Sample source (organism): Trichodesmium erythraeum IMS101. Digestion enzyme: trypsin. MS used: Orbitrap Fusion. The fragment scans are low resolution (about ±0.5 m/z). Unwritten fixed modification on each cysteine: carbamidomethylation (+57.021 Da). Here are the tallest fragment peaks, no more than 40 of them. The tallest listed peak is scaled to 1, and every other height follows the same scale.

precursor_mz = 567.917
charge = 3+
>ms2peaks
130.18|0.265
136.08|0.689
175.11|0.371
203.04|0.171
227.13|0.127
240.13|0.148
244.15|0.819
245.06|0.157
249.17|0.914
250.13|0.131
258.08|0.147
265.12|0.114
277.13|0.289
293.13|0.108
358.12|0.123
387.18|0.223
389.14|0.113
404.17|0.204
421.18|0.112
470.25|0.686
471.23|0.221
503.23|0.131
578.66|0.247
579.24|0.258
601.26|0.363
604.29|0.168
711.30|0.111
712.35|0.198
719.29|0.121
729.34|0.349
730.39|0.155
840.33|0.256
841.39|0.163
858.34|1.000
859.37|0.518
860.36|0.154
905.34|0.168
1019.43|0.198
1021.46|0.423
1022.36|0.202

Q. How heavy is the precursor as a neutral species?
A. The m/z less the proton mass (1.00728), all multiplied by 3, is 1700.729 Da.

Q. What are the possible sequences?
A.
1. DSDEVHNWDTVQEK: 99%

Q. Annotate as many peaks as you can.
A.
175.11,a2
203.04,b2
258.08,y2-H2O
387.18,y3-NH3
404.17,y3
503.23,y4
579.24,y9(2+)
604.29,y5
719.29,y6
905.34,y7
1019.43,y8

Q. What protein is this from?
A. AAA+ ATPase domain-containing protein (Tery_4062, Q10XF0), residues 345 to 358.

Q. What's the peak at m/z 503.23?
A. The signal at m/z 503.23 is annotated y4: the last 4 residues (VQEK), charge 1+.

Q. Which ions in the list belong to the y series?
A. y3, y4, y5, y6, y7, y8 and y9.